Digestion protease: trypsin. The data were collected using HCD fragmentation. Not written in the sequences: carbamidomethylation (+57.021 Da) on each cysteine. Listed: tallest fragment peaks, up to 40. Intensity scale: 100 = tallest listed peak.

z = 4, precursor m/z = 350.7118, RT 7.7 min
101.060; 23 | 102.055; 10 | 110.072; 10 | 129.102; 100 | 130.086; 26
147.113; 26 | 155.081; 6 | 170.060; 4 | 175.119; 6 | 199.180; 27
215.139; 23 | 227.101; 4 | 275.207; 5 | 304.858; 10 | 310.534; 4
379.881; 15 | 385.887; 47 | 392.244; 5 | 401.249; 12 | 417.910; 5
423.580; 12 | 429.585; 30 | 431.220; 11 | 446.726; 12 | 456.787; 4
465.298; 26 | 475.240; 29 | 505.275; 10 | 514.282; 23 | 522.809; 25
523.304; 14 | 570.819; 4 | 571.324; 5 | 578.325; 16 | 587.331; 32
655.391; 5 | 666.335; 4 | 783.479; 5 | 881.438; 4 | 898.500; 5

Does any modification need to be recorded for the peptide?
No modifications to list.

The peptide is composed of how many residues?
It contains 11 residues.

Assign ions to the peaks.
147.113 y1+ +K, 275.207 y2+ +K, 401.249 y6++, 465.298 y7++ +K, 310.534 y7+++, 522.809 y8++ +D, 587.331 y9++ +E, 429.585 y10+++ +L, 129.102 y1-H2O+, 130.086 y1-NH3+, 783.479 y6-H2O+, 392.244 y6-H2O++, 456.787 y7-NH3++, 578.325 y9-H2O++, 199.180 a2+, 102.055 Imm-E

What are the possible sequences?
LLEDKREQLKK, probability 99%

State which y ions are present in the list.
y1, y2, y6, y7, y8, y9 and y10.